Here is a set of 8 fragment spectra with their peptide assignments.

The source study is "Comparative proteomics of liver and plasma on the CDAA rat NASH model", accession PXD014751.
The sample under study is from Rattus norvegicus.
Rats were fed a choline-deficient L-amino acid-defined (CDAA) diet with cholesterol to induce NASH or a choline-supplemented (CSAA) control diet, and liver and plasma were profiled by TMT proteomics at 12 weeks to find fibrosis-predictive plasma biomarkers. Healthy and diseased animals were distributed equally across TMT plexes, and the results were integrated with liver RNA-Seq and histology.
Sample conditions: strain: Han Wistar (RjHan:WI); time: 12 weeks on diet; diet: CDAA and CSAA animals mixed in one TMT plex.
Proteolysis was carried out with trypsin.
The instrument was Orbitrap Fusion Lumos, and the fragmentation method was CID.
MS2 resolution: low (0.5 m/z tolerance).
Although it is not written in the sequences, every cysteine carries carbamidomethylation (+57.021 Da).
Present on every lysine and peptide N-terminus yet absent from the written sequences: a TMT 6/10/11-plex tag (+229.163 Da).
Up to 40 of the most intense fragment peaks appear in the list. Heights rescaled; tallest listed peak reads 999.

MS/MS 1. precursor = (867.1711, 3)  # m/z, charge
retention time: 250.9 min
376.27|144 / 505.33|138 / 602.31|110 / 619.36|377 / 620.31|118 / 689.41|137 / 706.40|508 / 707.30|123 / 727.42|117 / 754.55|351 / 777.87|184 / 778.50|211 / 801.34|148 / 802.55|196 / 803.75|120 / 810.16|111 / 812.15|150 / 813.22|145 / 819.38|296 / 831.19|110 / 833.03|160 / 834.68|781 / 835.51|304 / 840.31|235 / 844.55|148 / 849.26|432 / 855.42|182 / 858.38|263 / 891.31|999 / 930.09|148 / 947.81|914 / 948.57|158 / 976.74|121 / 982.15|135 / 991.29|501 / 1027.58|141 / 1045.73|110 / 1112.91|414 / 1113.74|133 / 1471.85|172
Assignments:
m/z 891.31: b14 2+
m/z 947.81: b15 2+
m/z 834.68: b13 2+
m/z 706.40: y4
m/z 991.29: b16 2+
m/z 1112.91: b18 2+
m/z 619.36: y3
m/z 754.55: b5
m/z 819.38: y5
m/z 802.55: y5-NH3
m/z 777.87: b12 2+
m/z 801.34: y5-H2O
m/z 376.27: y1
m/z 1027.58: y7-H2O or y16-H2O 2+
m/z 505.33: y2
m/z 689.41: y4-NH3
m/z 982.15: b16-H2O 2+
m/z 707.30: y4 isotope
m/z 620.31: y3 isotope
m/z 1045.73: y7
m/z 602.31: y3-NH3
Hits:
1. VAQLLIGSEWDILLISNEK	fairly confident
Monoisotopic mass: 2598.5038 Da; Precursor mass error: -4.8 ppm; Matched intensity: 67%

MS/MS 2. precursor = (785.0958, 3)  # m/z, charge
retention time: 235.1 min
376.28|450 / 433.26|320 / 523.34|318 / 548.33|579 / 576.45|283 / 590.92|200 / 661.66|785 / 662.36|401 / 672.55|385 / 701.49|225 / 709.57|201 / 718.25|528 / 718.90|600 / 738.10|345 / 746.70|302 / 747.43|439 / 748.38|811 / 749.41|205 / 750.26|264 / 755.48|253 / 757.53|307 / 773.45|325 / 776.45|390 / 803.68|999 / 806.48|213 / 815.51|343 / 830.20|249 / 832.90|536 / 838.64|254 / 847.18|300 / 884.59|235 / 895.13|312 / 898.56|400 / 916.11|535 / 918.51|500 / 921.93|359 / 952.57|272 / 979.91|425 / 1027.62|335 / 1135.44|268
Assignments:
m/z 803.68: b14 2+
m/z 748.38: y5
m/z 548.33: y3
m/z 718.25: b12 2+
m/z 918.51: y7
m/z 376.28: y1
m/z 738.10: b13-H2O 2+
m/z 433.26: y2
m/z 746.70: b13 2+
m/z 847.18: b15 2+
m/z 576.45: b9 2+
m/z 749.41: y5 isotope
m/z 709.57: b12-H2O 2+
Hits:
1. VVADGFDFANGIGISLDGK	fairly confident
Monoisotopic mass: 2352.2731 Da; Precursor mass error: -3.2 ppm; Matched intensity: 38%

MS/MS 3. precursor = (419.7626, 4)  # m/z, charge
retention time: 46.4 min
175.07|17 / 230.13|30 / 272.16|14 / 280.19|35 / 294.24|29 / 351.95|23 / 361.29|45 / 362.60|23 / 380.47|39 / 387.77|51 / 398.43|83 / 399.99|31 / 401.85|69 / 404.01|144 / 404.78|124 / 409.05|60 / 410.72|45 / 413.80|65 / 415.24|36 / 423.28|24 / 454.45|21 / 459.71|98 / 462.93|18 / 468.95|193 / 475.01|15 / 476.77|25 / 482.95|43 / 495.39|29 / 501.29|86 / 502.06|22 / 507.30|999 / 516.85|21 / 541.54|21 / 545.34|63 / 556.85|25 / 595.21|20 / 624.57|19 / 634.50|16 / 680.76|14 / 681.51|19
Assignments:
m/z 501.29: b7 3+
m/z 545.34: y7 2+
m/z 476.77: y6 2+
Hits:
1. KHKGEHPR	confident
Monoisotopic mass: 1675.0250 Da; Precursor mass error: -2.2 ppm; Matched intensity: 6%

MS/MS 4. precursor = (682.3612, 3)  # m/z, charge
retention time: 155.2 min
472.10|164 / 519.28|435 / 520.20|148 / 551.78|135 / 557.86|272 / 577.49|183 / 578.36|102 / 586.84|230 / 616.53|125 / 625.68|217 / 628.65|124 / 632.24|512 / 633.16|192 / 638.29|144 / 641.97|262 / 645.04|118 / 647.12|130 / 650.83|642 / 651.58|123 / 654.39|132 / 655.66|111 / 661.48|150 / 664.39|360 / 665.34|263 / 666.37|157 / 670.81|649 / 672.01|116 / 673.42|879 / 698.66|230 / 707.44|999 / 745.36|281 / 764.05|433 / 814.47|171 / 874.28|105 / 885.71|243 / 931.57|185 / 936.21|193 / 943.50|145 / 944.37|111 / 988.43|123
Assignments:
m/z 707.44: b11 2+
m/z 650.83: b10 2+
m/z 632.24: y5
m/z 519.28: y4
m/z 764.05: b12 2+
m/z 745.36: y6
m/z 557.86: b8 2+
m/z 641.97: b10-H2O 2+
m/z 885.71: b14 2+
m/z 936.21: b15 2+
m/z 633.16: y5 isotope
m/z 931.57: y8
m/z 577.49: b9-H2O 2+
m/z 814.47: b5
m/z 520.20: y4 isotope
m/z 943.50: b6
m/z 551.78: y10 2+
m/z 616.53: y11 2+
m/z 988.43: y9
m/z 944.37: b6 isotope
Hits:
1. QITELENGGEILNETR	confident
Monoisotopic mass: 2044.0640 Da; Precursor mass error: -1.1 ppm; Matched intensity: 56%

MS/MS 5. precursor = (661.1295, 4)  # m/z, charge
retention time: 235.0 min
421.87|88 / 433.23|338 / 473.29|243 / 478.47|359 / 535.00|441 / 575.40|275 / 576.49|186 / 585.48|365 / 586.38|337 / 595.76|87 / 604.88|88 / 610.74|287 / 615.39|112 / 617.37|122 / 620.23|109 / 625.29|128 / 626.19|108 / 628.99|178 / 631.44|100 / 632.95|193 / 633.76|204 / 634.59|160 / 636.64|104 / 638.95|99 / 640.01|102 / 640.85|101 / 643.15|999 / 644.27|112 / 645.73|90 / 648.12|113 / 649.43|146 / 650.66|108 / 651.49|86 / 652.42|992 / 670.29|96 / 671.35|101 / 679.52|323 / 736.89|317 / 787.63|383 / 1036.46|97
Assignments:
m/z 643.15: b10 2+
m/z 535.00: b8 2+
m/z 787.63: y13 2+
m/z 679.52: y11 2+
m/z 736.89: y12 2+
m/z 473.29: y2
m/z 671.35: b11 2+ or y4-NH3
Hits:
1. SVSLIILLTDGEPTVGETNPK	fairly confident
Monoisotopic mass: 2640.4991 Da; Precursor mass error: -3.9 ppm; Matched intensity: 32%

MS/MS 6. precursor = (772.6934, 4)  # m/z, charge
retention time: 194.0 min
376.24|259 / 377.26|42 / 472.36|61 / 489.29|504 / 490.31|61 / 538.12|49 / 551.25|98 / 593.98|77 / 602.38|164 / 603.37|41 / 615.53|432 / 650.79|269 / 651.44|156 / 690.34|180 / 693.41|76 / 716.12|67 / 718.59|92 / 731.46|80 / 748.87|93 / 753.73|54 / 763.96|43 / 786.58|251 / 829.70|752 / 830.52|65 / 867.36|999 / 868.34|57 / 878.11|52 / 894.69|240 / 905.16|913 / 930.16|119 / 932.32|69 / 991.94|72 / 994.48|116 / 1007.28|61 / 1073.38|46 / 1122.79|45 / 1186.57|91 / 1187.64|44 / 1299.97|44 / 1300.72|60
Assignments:
m/z 489.29: y2
m/z 615.53: b10 2+
m/z 650.79: b11 2+
m/z 376.24: y1
m/z 894.69: y11 2+
m/z 690.34: b12-H2O 2+
m/z 602.38: y3
m/z 930.16: y12 2+
m/z 1186.57: y17 2+ or y8-H2O
m/z 731.46: y4
m/z 490.31: y2 isotope
m/z 1007.28: b15 2+
m/z 1300.72: b11
m/z 878.11: b13 2+
m/z 1122.79: b17 2+
m/z 377.26: y1 isotope
m/z 603.37: y3 isotope
Hits:
1. ETSGIILSQAAPKEECALEIIK	confident
Monoisotopic mass: 3086.7506 Da; Precursor mass error: -2.0 ppm; Matched intensity: 39%

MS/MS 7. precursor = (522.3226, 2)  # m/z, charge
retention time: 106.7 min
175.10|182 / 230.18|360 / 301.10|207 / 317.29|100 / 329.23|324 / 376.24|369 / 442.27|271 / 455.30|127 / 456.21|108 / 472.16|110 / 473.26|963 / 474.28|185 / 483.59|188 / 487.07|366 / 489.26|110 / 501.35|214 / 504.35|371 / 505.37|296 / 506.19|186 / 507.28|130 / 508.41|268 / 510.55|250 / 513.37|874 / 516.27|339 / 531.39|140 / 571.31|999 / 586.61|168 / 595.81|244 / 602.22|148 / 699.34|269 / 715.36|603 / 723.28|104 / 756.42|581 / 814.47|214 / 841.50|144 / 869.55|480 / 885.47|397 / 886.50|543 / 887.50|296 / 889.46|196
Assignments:
m/z 571.31: b3
m/z 473.26: y4
m/z 513.37: parent-H2O 2+
m/z 715.36: y6
m/z 756.42: b5
m/z 869.55: b6
m/z 329.23: b1
m/z 442.27: b2
m/z 474.28: y4 isotope
m/z 175.10: y1
m/z 602.22: y5
m/z 841.50: a6
Hits:
1. VLENALR	fairly confident
Monoisotopic mass: 1042.6338 Da; Precursor mass error: -3.0 ppm; Matched intensity: 46%

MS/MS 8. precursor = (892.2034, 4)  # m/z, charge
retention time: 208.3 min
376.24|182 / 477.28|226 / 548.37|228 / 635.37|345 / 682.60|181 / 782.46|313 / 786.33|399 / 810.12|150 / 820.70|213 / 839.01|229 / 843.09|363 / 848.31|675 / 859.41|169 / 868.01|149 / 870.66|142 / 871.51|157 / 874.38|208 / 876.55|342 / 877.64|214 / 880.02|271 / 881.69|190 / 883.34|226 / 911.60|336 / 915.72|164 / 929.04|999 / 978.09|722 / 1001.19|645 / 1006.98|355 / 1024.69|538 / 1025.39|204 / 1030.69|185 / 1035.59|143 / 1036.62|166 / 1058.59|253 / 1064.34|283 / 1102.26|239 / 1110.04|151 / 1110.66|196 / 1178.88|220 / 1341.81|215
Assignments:
m/z 929.04: b23 3+
m/z 978.09: b24 3+
m/z 848.31: b21 3+
m/z 1024.69: y7
m/z 786.33: b20 3+
m/z 1006.98: b25 3+
m/z 635.37: y4
m/z 911.60: y6
m/z 782.46: y5
m/z 1064.34: b27 3+
m/z 1102.26: y16 2+
m/z 548.37: y3
m/z 477.28: y2
m/z 1178.88: b20 2+
m/z 1030.69: b26 3+
m/z 376.24: y1
m/z 682.60: b12 2+
m/z 1036.62: y15 2+
m/z 1110.04: b19 2+
Hits:
1. VAATSGLYGSNLMEHTEIDHWLEFSATK	fairly confident
Monoisotopic mass: 3564.7965 Da; Precursor mass error: -3.4 ppm; Matched intensity: 58%